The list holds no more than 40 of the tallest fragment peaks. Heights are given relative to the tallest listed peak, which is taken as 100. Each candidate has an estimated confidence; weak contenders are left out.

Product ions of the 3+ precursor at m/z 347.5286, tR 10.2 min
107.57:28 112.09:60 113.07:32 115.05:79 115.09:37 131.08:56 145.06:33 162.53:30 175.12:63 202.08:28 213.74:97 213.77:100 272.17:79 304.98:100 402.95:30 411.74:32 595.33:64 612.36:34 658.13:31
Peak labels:
112.09 → R-17 immonium
115.05 → b2
175.12 → y1
202.08 → b3
272.17 → y2
411.74 → y7-17^2+
595.33 → y5-17
612.36 → y5
Putative peptide: GGSARPSRPR
Confidence in the match: almost certain
Elemental formula: C41H73N19O13
Calculated mass: 1039.5635 Da
Explained intensity: 43%
Bond coverage: 5 of 9
Species: Mycobacterium tuberculosis
Observed mass: 1039.564 Da
Order not fixed by the main ion series: A4-R5, P6-R8

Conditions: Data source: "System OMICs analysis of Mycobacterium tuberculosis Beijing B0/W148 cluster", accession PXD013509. Derived from Mycobacterium tuberculosis. Conditions of this sample: material: cells; medium: Middlebrook 7H9 with OADC; extract: whole-cell lysate, in-gel trypsin digest. Proteins were cut into peptides with trypsin. Source instrument: Q Exactive.